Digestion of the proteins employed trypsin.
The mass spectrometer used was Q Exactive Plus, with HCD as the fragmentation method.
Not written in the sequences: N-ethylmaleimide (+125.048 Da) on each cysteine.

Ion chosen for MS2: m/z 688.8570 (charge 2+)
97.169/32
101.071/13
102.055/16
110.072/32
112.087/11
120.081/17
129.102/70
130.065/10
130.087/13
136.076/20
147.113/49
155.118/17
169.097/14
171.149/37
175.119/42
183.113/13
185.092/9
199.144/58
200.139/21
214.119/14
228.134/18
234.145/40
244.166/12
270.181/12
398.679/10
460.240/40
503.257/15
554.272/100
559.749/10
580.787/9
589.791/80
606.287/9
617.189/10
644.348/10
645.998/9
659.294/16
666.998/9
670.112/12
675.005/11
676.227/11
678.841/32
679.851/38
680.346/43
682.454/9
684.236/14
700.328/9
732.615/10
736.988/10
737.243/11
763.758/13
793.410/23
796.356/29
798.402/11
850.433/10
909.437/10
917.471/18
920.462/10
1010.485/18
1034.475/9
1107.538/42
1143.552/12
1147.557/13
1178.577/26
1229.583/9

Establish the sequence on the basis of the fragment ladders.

The precursor is at m/z 688.8570, its charge is 2+, and its neutral mass is 1375.699 Da.

From the C-terminus, the y series, with water plus one proton (19.018) as its origin:
y1 175.119: +156.101 = R
y? 659.294: +484.175 = an unresolved gap
y? 796.356: +137.062 = H
y? 909.437: +113.081 = L/I
y? 1010.485: +101.048 = T
y? 1107.538: +97.053 = P
y? 1178.577: +71.039 = A
Taking the last y ion from MH+ leaves 198.13 = perhaps V + V

b-ion ladder, read starting at the N-terminus, from a single proton (1.007):
b2 199.144: +198.137 = perhaps V + V
b3 270.181: +71.037 = A

Partial sequence: (198.137 Da)APTLH(484.175 Da)R. L stands for leucine or isoleucine, which have the same mass.

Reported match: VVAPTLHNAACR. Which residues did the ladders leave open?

VV weighs 198.137, for the gap of 198.137.
NAAC(+125.05) weighs 484.174, for the gap of 484.175.
Calculated mass 1375.703 Da; observed 1375.699 Da.

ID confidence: 0.99
Peak labels: 110.07 imm(H), 112.09 imm(R-NH3), 169.10 internal AP, 171.15 a2, 175.12 y1, 199.14 b2, 270.18 b3, 398.68 y6++, 554.27 y9++, 580.79 y10-H2O++, 589.79 y10++, 659.29 y5, 679.85 prec-H2O++, 680.35 prec-NH3++, 796.36 y6, 909.44 y7, 1010.49 y8, 1107.54 y9, 1178.58 y10